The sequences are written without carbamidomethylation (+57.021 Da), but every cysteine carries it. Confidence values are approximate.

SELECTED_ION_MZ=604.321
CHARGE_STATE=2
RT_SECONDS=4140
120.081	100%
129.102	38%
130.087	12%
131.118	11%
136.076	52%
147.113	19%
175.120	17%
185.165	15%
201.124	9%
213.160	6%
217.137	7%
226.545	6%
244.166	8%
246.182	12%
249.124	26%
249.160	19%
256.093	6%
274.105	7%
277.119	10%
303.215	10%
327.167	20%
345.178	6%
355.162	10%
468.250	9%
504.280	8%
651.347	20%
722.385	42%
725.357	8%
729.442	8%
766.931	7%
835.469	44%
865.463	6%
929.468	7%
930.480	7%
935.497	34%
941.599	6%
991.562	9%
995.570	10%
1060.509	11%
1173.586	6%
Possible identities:
1. ESGVIAFVTER (99%)
Modified residues: none
Formula: C53H86N14O18
Calculated mass: 1206.6245 Da
Matched intensity: 45%
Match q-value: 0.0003
From protein: UDP-N-acetylmuramyl-tripeptide synthetase (murE, H9UAV4)
Location: 64-74
Taxon: Fervidobacterium pennivorans
Measured neutral mass: 1206.627 Da
Annotation: 120.081 is immonium F; 835.469 is y7; 722.385 is y6; 651.347 is y5; 175.120 is y1; 185.165 is internal-VI-28; 355.162 is b4-18; 468.250 is b5-18; 991.562 is y9; 201.124 is internal-VT; 504.280 is y4; 274.105 is b3; 256.093 is b3-18; 213.160 is internal-VI

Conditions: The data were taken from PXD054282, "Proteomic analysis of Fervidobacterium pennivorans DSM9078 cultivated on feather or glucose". Taxonomy: Fervidobacterium pennivorans DSM 9078. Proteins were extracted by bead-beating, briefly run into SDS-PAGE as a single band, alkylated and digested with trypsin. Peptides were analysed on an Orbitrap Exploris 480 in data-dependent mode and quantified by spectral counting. Recorded for this sample: strain: DSM 9078; genome: CP003260. Peptides were generated by digestion with trypsin. Instrument used: Orbitrap Exploris 480.